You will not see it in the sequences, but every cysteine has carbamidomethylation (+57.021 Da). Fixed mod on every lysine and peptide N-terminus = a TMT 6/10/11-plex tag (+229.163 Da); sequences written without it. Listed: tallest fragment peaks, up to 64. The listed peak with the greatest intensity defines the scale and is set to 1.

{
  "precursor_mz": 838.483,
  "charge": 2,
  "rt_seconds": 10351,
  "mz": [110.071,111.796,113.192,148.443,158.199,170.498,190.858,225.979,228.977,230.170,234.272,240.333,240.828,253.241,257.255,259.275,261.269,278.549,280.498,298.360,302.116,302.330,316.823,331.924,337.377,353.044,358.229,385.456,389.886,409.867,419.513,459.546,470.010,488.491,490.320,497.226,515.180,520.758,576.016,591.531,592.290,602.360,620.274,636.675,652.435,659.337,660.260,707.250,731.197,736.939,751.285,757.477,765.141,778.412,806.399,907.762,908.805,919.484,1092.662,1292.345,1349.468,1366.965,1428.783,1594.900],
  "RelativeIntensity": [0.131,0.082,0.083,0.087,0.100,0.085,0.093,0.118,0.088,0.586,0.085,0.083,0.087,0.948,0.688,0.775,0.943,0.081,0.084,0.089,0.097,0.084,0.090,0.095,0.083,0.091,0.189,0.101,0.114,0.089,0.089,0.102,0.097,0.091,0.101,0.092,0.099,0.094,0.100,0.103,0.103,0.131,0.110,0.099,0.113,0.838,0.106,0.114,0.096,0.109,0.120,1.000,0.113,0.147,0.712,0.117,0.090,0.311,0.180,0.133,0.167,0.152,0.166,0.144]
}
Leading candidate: QWDFIPGINK
Estimated confidence: fairly high, 95%
Mods: only the fixed ones; Calculated monoisotopic mass: 1674.9499 Da; Share of listed intensity explained: 31%; Organism: Mytilus galloprovincialis; Order taken from the database: W2-D3, P6-I8, N9-K10
Explained peaks: 757.477 (y5); 659.337 (b3); 806.399 (b4); 230.170 (whole tag); 919.484 (b5); 358.229 (b1); 778.412 (a4); 490.320 (y2)

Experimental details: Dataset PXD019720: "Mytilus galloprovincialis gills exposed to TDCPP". The sample derives from Mytilus galloprovincialis. The sample: run type: fraction series; material: gills; mixed conditions: control, solvent control (acetone) and TDCPP 10 µg/L at 7 and 28 days; extract: high pH reversed-phase peptide fraction; fraction: fraction 7. Protein digestion was performed with trypsin. MS/MS acquired on LTQ Orbitrap Elite.